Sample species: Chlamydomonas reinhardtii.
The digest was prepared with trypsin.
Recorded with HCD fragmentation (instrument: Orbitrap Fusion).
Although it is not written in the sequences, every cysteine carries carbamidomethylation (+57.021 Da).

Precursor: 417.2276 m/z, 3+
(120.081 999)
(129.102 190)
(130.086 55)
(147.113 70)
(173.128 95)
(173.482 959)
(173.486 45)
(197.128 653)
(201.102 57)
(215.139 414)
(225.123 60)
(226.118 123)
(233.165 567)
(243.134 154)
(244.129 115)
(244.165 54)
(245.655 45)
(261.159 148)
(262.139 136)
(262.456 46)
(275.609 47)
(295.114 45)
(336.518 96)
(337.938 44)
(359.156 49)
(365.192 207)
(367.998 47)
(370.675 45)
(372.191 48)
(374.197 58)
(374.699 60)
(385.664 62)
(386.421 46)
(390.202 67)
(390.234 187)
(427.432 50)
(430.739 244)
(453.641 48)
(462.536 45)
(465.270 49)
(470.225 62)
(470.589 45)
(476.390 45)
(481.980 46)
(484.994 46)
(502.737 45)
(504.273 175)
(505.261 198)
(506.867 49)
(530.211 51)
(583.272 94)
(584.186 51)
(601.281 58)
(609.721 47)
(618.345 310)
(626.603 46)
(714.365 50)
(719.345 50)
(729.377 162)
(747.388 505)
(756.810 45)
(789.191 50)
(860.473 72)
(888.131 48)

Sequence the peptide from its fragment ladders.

The precursor sits at m/z 417.2276 with charge 3+, so the neutral mass is 1248.661 Da.

From the C-terminus, the y series, with water plus one proton (19.018) as its origin:
y1 147.113: +128.095 = K
y2 262.139: +115.026 = D
y3 390.234: +128.095 = K
y4 505.261: +115.027 = D
y5 618.345: +113.084 = L/I
y6 747.388: +129.043 = E
y7 860.473: +113.085 = L/I
Remaining mass between the last y ion and MH+: 389.20 = a stretch of undetermined residues

Beginning at a proton (1.007), read the b ions from the N-terminus:
b2 243.134: +242.127 = a gap (could be E + L/I, or K + N, in either order)
b3 390.202: +147.068 = F

These steps get as far as [242.127 Da]FLELDKDK, leaving the gaps open. L is written for L/I.

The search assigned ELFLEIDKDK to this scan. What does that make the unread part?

- EL: calculated 242.127, observed 242.127
Total: 1248.660 Da calculated, 1248.661 Da from the precursor.

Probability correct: 99%
Peak annotations: 120.081 imm(F), 129.102 y_1-H2O, 130.086 y_1-NH3, 147.113 y_1, 215.139 a_2, 225.123 b_2-H2O, 233.165 internal-LF-CO, 243.134 b_2, 244.129 y_2-H2O, 261.159 internal-LF, 262.139 y_2, 336.518 y_8(3+), 359.156 internal-DKD, 365.192 y_6-H2O(2+), 372.191 b_3-H2O, 374.197 y_6(2+), 390.202 b_3, 390.234 y_3, 430.739 y_7(2+), 504.273 y_8(2+), 505.261 y_4, 618.345 y_5, 729.377 y_6-H2O, 747.388 y_6, 860.473 y_7